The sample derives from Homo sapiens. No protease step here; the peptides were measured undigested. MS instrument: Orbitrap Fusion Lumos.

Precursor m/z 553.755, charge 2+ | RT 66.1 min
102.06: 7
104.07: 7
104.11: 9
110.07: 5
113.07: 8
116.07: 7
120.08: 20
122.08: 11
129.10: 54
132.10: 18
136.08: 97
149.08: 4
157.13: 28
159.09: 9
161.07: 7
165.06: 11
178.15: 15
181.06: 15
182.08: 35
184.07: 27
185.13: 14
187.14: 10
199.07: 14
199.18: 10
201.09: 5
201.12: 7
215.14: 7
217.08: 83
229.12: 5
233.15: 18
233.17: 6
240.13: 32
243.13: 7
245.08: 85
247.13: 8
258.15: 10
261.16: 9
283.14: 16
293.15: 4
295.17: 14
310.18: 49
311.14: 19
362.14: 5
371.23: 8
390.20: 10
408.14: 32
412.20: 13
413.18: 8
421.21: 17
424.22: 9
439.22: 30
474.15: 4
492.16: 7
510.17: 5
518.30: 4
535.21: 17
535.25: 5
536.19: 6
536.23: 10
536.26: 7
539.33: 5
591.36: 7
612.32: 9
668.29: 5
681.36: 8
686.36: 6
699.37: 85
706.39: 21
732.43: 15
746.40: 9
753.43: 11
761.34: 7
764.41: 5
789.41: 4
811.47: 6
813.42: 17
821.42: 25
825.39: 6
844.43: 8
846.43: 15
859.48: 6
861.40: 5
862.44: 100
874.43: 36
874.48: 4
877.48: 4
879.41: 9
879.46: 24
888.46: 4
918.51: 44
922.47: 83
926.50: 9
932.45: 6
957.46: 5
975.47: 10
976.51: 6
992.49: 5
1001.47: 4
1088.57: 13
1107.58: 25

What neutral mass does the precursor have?
1105.495 Da, i.e. (m/z − 1.00728) × 2.

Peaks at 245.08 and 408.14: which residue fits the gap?
The peaks are 163.06 apart, matching tyrosine (Y) with residue mass 163.06.

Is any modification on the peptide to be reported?
No, none to report.

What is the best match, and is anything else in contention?
DEYFLEKY
Conf.: 98%

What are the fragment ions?
y1 182.08
y2 310.18
y3 439.22
y5 699.37
y6 862.44
b2 245.08
b3 408.14
b5 668.29
y2-NH3 293.15
y3-H2O 421.21
y5-H2O 681.36
y6-H2O 844.43
a2 217.08
int. LEK 371.23
int. FLE 390.20
int. YFL 424.22
int. FLEK 518.30
imm(E) 102.06
imm(F) 120.08
imm(Y) 136.08

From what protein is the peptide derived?
Phosphatidylinositol 4,5-bisphosphate 3-kinase catalytic subunit alpha isoform (PIK3CA, P42336), residues 258 to 265.

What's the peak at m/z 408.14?
m/z 408.14 is assigned as b3, that is, the first 3 residues (DEY), charge 1+.

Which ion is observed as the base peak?
m/z 862.44: y6, the last 6 residues (YFLEKY), charge 1+.

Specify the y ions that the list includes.
y1, y2, y3, y5 and y6.